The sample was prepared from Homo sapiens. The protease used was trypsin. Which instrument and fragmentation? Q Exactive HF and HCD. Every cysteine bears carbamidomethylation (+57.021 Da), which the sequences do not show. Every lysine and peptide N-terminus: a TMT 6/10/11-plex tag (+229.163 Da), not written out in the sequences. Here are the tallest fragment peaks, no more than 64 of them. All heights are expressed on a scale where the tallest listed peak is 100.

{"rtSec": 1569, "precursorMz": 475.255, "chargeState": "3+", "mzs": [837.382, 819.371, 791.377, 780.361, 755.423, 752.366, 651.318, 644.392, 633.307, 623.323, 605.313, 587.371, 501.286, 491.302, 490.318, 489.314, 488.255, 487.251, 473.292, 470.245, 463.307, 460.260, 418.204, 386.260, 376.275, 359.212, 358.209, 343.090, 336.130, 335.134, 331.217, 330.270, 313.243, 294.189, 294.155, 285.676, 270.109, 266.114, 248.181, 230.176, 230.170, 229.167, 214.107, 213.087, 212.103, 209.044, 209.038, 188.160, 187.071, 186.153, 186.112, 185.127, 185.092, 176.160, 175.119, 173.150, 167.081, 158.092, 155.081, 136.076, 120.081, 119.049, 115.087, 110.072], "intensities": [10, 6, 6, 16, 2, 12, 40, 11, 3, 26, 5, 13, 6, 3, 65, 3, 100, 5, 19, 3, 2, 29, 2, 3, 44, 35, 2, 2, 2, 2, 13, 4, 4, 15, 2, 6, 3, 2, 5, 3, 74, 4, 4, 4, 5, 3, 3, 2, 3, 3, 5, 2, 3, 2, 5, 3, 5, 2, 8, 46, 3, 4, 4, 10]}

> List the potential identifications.
EEYEGPNK (near certain)

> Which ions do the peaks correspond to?
136.076  imm. Y
155.081  internal-GP
187.071  internal-EG
212.103  internal-PN
230.170  intact tag
285.676  y3-NH3++
294.189  y3++
331.217  a1
359.212  b1
376.275  y1
460.260  a2
470.245  b2-H2O
473.292  y2-NH3
488.255  b2
490.318  y2
587.371  y3
623.323  a3
633.307  b3-H2O
644.392  y4
651.318  b3
752.366  a4
755.423  y5-H2O
780.361  b4
819.371  b5-H2O
837.382  b5

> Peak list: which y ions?
y1, y2, y3 and y4.

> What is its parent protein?
Splicing factor, proline- and glutamine-rich (SFPQ, P23246), residues 696 to 703.

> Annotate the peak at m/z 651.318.
The peak at m/z 651.318 is b3: the first 3 residues (EEY), charge 1+.

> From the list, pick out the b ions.
b1, b2, b3, b4 and b5.